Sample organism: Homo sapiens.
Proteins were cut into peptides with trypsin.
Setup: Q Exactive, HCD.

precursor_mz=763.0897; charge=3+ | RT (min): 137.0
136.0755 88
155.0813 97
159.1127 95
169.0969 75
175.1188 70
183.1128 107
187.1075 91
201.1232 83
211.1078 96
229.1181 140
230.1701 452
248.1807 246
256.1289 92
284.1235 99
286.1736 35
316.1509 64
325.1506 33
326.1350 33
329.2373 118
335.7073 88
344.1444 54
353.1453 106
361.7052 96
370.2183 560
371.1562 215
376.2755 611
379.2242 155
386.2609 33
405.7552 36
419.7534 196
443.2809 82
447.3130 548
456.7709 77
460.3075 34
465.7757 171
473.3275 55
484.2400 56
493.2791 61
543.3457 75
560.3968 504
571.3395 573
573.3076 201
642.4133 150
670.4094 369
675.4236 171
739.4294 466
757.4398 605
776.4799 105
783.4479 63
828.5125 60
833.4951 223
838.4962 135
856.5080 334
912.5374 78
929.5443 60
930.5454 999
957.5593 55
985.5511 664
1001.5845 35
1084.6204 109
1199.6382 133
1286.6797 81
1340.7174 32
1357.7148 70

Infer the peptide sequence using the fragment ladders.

The precursor is at m/z 763.0897, its charge is 3+, and its neutral mass is 2286.247 Da.

In the y series, reading runs from the C-terminus and begins at water plus a proton (19.018):
y1 376.2755: +357.2577 = K(+229.16)
y2 447.3130: +71.0375 = A
y3 560.3968: +113.0838 = L/I
y4 675.4236: +115.0268 = D
y6 833.4951: +158.0715 = a mass that would fit A + S, or G + T
y7 930.5454: +97.0503 = P
y8 1001.5845: +71.0391 = A
Beyond the last y ion, up to the whole peptide (MH+): 1285.67 = an open gap

b-ion ladder, read starting at the N-terminus, from a single proton (1.007):
b1 329.2373: +328.2300 = V with the terminal +229.16
b2 386.2609: +57.0236 = G
b3 443.2809: +57.0200 = G
b4 571.3395: +128.0586 = Q
b5 670.4094: +99.0699 = V
b6 757.4398: +87.0304 = S
b7 856.5080: +99.0682 = V
b8 985.5511: +129.0431 = E
b9 1084.6204: +99.0693 = V
b10 1199.6382: +115.0178 = D
b11 1286.6797: +87.0415 = S
b12 1357.7148: +71.0351 = A

So far the sequence reads (+229.16)-VGGQVSVEVDSAP{158.0715}DLAK(+229.16), with masses in place of the unread parts. L is written for L/I.

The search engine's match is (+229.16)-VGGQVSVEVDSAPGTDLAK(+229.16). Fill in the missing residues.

GT weighs 158.069, for the gap of 158.0715.
The whole peptide comes to 2286.247 Da, against 2286.247 measured.

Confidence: 0.99
Fragment assignments: 930.5454 y7; 985.5511 b8; 376.2755 y1; 757.4398 b6; 571.3395 b4; 447.3130 y2; 560.3968 y3; 739.4294 b6-H2O; 230.1701 tag ion; 670.4094 b5; 856.5080 b7; 833.4951 y6; 371.1562 int(DSAP); 675.4236 y4; 465.7757 y7²⁺; 642.4133 a5; 229.1181 int(VE); 838.4962 b7-H2O; 1199.6382 b10; 329.2373 b1; 1084.6204 b9; 155.0813 int(PG); 211.1078 int(VE-H2O); 159.1127 int(VS-CO); 256.1289 int(SAP); 187.1075 int(VS); 201.1232 int(VE-CO); 443.2809 b3; 1286.6797 b11; 912.5374 y7-H2O; 456.7709 y7-H2O²⁺; 543.3457 a4; 169.0969 int(AP); 1357.7148 b12; 316.1509 int(SVE); 828.5125 a7; 484.2400 int(PGTDL); 957.5593 a8; 344.1444 int(EVD); 286.1736 int(VSV); 1001.5845 y8; 386.2609 b2; 326.1350 int(EVD-H2O)